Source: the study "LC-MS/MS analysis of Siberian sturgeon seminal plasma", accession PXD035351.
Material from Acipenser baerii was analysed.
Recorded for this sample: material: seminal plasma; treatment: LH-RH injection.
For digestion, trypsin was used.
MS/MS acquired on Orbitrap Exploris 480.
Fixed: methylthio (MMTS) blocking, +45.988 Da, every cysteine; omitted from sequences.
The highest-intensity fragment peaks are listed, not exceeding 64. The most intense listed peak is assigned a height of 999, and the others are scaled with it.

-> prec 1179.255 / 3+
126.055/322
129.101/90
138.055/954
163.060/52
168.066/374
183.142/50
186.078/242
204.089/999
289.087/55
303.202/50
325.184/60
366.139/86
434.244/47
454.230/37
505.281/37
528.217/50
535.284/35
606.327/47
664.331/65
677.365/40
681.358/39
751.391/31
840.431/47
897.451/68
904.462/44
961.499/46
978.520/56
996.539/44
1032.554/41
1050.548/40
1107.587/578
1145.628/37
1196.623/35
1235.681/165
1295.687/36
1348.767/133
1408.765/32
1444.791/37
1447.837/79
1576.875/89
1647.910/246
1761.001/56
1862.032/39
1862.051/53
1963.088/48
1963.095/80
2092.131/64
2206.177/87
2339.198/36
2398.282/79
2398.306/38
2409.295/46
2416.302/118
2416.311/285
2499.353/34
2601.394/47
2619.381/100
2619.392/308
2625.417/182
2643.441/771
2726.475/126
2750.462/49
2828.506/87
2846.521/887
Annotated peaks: 303.20 y3, 434.24 y4, 505.28 y5, 606.33 y6, 677.37 y7, 840.43 y8, 897.45 y9, 1107.59 y11, 1235.68 y12, 1348.77 y13, 1447.84 y14, 1576.88 y15, 1647.91 y16, 1761.00 y17, 1862.05 y18, 1963.10 y19, 2092.13 y20, 2206.18 y21, 2416.31 y23, 325.18 b4, 681.36 b7, 996.54 b10, 1196.62 b12, 1295.69 b13, 1408.77 b14, 129.10 y1-H2O, 2398.31 y23-H2O, 535.28 b6-NH3, 664.33 b7-NH3, 978.52 b10-H2O, 1050.55 b11-NH3, 138.06 oxonium HexNAc fragment, 168.07 oxonium HexNAc-2H2O, 186.08 oxonium HexNAc-H2O, 204.09 oxonium HexNAc, 366.14 oxonium HexHexNAc, 2643.44 Y0, 2846.52 Y1, 454.23 int(PLNE)
Call: GGLPLN[+892.3172]ETTIAEVLKPLGYATAMVGK
Match probability: 90%
Formula: C153H255N31O61S
Calculated mass: 3534.7525 Da
Bond coverage: 20 of 25